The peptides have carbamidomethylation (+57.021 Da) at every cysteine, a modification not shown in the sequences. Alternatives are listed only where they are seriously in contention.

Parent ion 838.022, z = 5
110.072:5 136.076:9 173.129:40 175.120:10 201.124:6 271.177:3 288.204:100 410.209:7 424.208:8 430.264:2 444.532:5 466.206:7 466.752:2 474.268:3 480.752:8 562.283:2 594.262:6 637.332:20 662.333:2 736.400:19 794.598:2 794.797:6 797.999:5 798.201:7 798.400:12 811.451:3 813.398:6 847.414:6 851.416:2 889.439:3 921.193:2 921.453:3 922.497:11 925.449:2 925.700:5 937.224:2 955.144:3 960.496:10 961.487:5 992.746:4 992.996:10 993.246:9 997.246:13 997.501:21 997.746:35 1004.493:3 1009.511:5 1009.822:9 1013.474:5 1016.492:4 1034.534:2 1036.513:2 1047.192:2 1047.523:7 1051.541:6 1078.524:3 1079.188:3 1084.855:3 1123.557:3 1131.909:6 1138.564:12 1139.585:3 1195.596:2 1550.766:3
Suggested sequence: SLPSGSHQGPVIYAQLDHSGGHHSDKINKSESVVYADIR
How sure: 90%
Explained intensity: 54% | Backbone bonds with an ion: 12 of 38 | Order not fixed by the main ion series: S1-L2, P3-V11, I12-Y13, A14-G20, G21-D25, K26-S30, S32-V33, A36-D37
Marked peaks: 175.12 y1 | 288.20 y2 | 474.27 y4 | 637.33 y5 | 736.40 y6 | 922.50 y8 | 1051.54 y9 | 811.45 y14++ | 955.14 y26+++ | 1047.19 y28+++ | 798.00 y37^5 | 201.12 b2 | 1047.52 b11 | 662.33 b13++ | 1016.49 b20++ | 271.18 y2-NH3 | 173.13 a2 | 466.21 internal PSGSH | 594.26 internal PSGSHQ | 110.07 imm(H) | 136.08 imm(Y) | 798.20 y37^5 isotope | 798.40 y37^5 2nd isotope

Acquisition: Sample species: Homo sapiens. Digestion of the proteins employed trypsin. The fragments were produced by HCD.